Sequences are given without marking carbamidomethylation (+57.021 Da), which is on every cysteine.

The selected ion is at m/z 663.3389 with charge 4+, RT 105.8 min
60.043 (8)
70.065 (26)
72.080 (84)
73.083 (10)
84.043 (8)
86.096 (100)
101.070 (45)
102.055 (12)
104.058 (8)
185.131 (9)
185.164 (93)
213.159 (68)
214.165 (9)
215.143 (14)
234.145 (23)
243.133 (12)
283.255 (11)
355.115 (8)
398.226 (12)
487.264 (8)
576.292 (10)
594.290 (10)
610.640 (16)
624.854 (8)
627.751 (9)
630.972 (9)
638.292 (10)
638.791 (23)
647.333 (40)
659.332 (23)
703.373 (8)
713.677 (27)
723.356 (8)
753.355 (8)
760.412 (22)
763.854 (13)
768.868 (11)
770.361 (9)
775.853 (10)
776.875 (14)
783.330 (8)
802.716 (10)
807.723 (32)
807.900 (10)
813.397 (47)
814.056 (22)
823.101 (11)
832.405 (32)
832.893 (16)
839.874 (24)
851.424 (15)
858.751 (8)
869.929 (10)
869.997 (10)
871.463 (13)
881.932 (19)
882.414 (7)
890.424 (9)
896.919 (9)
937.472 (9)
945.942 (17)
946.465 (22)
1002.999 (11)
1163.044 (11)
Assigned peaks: 234.15 is y2+ +SK, 576.29 is y5+ +NVE, 647.33 is y6+ +A, 760.41 is y7+ +I, 869.93 is y15++, 1163.04 is y21++, 213.16 is b2+ +VI, 871.46 is y8-NH3+, 185.16 is a2+, 243.13 is int(LE), 70.07 is P immonium, 72.08 is V immonium, 84.04 is E-H2O immonium, 86.10 is L/I immonium, 101.07 is Q immonium, 102.06 is E immonium, 73.08 is V immonium isotope, 214.17 is b2+ isotope
Suggested sequence: VILEGSPESPLDFIQVQIANVESK and a calcium ion in place of two protons (+37.947 Da), position not fixed by the fragments [toss-up]

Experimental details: Taxonomy: Morus alba. Sample details: material: suspension culture cells; extract: total protein, phenol extraction, tryptic digest. Proteins were digested with trypsin. The instrument was 6550 iFunnel Q-TOF LC/MS, and the fragmentation method was CID.